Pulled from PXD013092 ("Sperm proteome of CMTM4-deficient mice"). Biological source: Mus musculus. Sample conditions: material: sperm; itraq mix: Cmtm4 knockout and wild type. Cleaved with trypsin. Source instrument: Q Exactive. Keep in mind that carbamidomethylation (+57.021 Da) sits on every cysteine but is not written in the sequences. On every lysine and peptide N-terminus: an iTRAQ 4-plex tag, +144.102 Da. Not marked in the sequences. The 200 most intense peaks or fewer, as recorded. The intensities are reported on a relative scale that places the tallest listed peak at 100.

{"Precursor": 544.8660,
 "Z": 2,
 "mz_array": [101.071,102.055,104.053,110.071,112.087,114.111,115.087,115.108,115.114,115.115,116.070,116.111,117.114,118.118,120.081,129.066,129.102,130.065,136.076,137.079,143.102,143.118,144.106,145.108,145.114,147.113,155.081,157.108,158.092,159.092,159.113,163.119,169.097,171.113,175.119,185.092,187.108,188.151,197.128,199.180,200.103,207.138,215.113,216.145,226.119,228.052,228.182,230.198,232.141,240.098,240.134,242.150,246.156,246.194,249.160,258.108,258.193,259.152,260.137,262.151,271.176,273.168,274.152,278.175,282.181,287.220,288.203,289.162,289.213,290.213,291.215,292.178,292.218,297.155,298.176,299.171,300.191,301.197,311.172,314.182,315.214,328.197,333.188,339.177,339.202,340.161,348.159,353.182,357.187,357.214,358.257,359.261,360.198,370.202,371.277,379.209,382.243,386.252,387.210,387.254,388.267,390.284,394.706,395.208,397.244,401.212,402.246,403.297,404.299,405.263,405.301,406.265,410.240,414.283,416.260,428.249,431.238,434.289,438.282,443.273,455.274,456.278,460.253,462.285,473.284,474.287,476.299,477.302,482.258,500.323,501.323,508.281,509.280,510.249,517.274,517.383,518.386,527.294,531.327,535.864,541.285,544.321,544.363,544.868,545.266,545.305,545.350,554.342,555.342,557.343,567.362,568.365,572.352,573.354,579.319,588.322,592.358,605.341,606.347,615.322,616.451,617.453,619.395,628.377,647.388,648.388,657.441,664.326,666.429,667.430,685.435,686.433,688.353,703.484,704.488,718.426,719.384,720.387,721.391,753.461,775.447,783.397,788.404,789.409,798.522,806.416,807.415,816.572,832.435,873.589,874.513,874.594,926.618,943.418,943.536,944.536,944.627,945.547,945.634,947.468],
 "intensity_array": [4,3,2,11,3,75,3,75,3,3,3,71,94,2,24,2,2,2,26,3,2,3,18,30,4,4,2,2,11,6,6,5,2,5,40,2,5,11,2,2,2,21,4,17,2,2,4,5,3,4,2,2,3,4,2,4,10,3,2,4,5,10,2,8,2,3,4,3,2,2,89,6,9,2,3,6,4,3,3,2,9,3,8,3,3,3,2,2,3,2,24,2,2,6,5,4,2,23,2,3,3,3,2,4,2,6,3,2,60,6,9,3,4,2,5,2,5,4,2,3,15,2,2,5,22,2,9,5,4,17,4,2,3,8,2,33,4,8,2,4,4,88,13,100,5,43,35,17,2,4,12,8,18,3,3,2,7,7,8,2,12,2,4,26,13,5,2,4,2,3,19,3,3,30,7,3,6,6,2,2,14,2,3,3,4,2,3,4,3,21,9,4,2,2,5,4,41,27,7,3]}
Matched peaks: 544.868 is precursor^2 | 117.114 is reporter ion | 291.215 is y1 | 115.108 is reporter ion | 114.111 is reporter ion | 116.111 is reporter ion | 404.299 is y2 | 517.383 is y3 | 703.484 is y5 | 145.108 is whole tag | 358.257 is a3 | 386.252 is b3 | 473.284 is b4 | 873.589 is y7 | 685.435 is b6 | 572.352 is b5 | 554.342 is b5-H2O | 216.145 is b1 | 455.274 is b4-H2O | 616.451 is y4 | 188.151 is a1 | 273.168 is b2 | 405.301 is y2+i | 292.218 is y1+i | 704.488 is y5+i | 535.864 is precursor-H2O^2 | 874.594 is y7+i | 518.386 is y3+i | 300.191 is int. LSV | 798.522 is b7 | 816.572 is y6 | 573.354 is b5+i | 686.433 is b6+i | 115.115 is reporter ion | 387.254 is b3+i | 667.430 is b6-H2O | 115.114 is reporter ion | 118.118 is reporter ion+i | 359.261 is a3+i | 555.342 is b5-H2O+i | 474.287 is b4+i | 456.278 is b4-H2O+i | 282.181 is int. LSV-H2O | 657.441 is a6 | 617.453 is y4+i | 357.214 is int. GLSV
Likeliest peptide: AGLSVLLK
ID confidence: near certain
Modified residues: only the fixed ones
Monoisotopic mass: 1087.7209 Da
Precursor error: -3.1 ppm
Intensity explained: 49%
Backbone bonds with an ion: 7 of 7
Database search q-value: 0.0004
Protein's organism: Mus musculus
Precursor neutral mass: 1087.717 Da
Residues the ladder does not order: none